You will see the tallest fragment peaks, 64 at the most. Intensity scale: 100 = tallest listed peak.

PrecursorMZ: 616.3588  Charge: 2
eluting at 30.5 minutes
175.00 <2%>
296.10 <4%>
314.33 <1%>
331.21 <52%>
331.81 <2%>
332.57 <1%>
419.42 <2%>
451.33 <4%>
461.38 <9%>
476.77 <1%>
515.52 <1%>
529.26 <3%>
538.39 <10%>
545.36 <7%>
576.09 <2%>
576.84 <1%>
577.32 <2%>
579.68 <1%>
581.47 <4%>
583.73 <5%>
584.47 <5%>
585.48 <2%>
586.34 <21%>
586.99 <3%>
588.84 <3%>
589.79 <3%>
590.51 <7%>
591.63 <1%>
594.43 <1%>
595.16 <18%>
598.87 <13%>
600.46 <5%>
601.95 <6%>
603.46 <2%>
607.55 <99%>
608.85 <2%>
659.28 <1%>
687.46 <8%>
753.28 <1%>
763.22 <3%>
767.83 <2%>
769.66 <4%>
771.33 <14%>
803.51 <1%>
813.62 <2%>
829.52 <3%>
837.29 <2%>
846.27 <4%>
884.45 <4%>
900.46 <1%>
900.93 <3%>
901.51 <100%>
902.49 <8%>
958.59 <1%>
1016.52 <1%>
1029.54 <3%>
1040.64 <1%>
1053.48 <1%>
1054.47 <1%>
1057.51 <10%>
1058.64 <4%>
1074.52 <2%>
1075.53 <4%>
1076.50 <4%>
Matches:
1) [+304.2071]-RPEVDGVR 90%
Chemical formula: C46[13C]7H91N15[15N]2O16 | Backbone bonds with an ion: 4 of 7 | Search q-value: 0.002 | Protein match: Putative hydrolase DDAH2 (Ddah2, Q99LD8) | Protein's organism: Mus musculus
Peak identities:
- y1, 175.00
- y3, 331.21
- b1, 461.38
- y5, 545.36
- p-H2O++, 607.55
- b3, 687.46
- y7, 771.33
- b5-NH3, 884.45
- b5, 901.51
- b5 M+1, 902.49
- a7, 1029.54
- b7, 1057.51
- b7 M+1, 1058.64

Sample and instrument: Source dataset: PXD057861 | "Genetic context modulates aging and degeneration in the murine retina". The sample analysed here came from Mus musculus. Sample conditions: material: retina; mixed conditions: nine mouse strains at 4, 12 and 18 months, both sexes, plus pooled carrier channel. The enzyme used for digestion was trypsin. The measurements used Orbitrap Eclipse as the mass spectrometer and CID for fragmentation. Expect fragment mass errors of up to 0.5 m/z.